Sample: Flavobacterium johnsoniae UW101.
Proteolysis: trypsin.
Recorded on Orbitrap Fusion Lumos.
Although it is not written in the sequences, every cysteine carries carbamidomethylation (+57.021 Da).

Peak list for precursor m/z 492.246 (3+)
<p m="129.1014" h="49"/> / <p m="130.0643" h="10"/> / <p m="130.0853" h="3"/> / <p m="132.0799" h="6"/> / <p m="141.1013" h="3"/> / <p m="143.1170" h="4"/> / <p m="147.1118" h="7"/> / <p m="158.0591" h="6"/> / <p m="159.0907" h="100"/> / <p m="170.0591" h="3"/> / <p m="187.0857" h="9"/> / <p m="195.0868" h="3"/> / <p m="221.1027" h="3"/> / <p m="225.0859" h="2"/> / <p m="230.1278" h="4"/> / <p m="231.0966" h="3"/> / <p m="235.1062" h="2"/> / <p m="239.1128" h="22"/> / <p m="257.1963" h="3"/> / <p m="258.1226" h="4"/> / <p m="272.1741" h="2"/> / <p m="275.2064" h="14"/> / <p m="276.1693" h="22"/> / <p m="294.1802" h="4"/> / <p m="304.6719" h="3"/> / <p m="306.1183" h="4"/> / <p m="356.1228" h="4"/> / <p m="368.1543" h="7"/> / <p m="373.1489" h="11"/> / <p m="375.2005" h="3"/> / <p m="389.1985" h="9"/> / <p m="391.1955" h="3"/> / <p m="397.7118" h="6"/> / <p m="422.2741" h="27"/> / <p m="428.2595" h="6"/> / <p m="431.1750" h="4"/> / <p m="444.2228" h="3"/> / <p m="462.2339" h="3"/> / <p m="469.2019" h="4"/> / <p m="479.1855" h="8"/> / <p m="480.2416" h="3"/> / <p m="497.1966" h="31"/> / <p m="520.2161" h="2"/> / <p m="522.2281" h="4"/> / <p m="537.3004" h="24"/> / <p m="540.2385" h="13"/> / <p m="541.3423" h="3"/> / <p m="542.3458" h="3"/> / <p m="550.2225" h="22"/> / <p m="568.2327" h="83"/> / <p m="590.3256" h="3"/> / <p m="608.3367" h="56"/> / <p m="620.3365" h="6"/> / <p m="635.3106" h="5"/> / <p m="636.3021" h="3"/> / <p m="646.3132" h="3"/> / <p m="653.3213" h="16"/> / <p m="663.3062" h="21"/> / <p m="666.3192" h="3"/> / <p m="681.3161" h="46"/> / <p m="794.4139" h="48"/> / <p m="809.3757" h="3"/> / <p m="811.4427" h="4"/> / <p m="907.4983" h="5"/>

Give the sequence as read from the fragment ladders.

For precursor m/z 492.246 and charge 3+: neutral mass 1473.716 Da.

y series read C-terminus first; origin at water plus a proton (19.018):
y1 147.1118: +128.0940 = K
y2 275.2064: +128.0946 = K
y3 422.2741: +147.0677 = F
y4 537.3004: +115.0263 = D
y5 608.3367: +71.0363 = A
y6 794.4139: +186.0772 = W
y7 907.4983: +113.0844 = L/I
End of the y ladder to MH+: 567.23 = a gap of unknown composition

b ions read from the N-terminal end; the starting point is a proton (1.007):
b2 239.1128: +238.1055 = maybe H + T; order not shown
b3 368.1543: +129.0415 = E
b4 497.1966: +129.0423 = E
b5 568.2327: +71.0361 = A
b6 681.3161: +113.0834 = L/I

These steps get as far as {238.1055}EEALWADFKK, leaving the gaps open. I and L are not distinguished.

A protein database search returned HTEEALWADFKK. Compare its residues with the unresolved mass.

HT weighs 238.107, for the gap of 238.1055.
The whole peptide comes to 1473.725 Da, against 1473.716 measured.

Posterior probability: 99%
Identified fragments:
129.1014	y1-H2O
130.0853	y1-NH3
147.1118	y1
159.0907	immonium W
221.1027	b2-H2O
230.1278	internal WA-CO
231.0966	internal TE
239.1128	b2
257.1963	y2-H2O
258.1226	internal WA
275.2064	y2
276.1693	internal FK
304.6719	y5++
368.1543	b3
373.1489	internal WAD
389.1985	y6-NH3++
391.1955	internal DFK
397.7118	y6++
422.2741	y3
431.1750	internal TEEA
462.2339	internal ADFK
469.2019	a4
479.1855	b4-H2O
497.1966	b4
520.2161	internal WADF
537.3004	y4
540.2385	a5
550.2225	b5-H2O
568.2327	b5
590.3256	y5-H2O
608.3367	y5
653.3213	a6
663.3062	b6-H2O
681.3161	b6
794.4139	y6
907.4983	y7